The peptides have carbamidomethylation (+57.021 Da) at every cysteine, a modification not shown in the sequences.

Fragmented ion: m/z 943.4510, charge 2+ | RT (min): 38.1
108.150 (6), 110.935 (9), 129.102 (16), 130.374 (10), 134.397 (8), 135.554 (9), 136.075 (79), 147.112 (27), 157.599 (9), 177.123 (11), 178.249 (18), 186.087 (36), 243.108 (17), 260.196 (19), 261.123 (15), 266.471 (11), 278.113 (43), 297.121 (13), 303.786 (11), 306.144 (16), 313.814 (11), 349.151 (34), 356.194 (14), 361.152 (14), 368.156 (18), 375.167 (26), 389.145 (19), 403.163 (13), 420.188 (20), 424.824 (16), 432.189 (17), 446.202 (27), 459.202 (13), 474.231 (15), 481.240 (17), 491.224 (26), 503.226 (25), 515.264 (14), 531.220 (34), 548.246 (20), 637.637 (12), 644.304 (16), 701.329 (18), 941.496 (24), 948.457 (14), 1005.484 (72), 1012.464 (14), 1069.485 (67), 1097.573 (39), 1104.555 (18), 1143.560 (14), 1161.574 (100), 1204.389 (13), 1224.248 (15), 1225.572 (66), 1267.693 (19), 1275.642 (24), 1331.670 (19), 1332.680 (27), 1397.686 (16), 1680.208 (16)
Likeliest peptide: AAYNAGIGVGMNM(ox)NM(ox)VIK (50%); AAYNAGIGVGM(ox)NM(ox)NMVIK (25%); AAYNAGIGVGM(ox)NMNM(ox)VIK (25%)
Same sequence; the site is what is uncertain.
Marked peaks, assuming the first:
129.102  y1-H2O
136.075  imm(Y)
147.112  y1
243.108  internal NAG
260.196  y2
306.144  b3
349.151  internal AYN
356.194  internal NAGI
361.152  internal NM(ox)V
403.163  b4-NH3
420.188  b4
491.224  b5
531.220  b6-NH3
548.246  b6
644.304  b7-NH3
701.329  b8-NH3
948.457  y8-CH4SO
1005.484  b11
1012.464  y8
1069.485  y9
1104.555  y10-CH4SO
1161.574  y11-CH4SO
1225.572  y11

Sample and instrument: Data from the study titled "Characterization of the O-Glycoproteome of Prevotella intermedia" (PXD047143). Sample origin: Prevotella intermedia ATCC 25611 = DSM 20706. Sample details: strain: ATCC 25611. Protein cleavage by trypsin. MS/MS acquired on Orbitrap Fusion Lumos.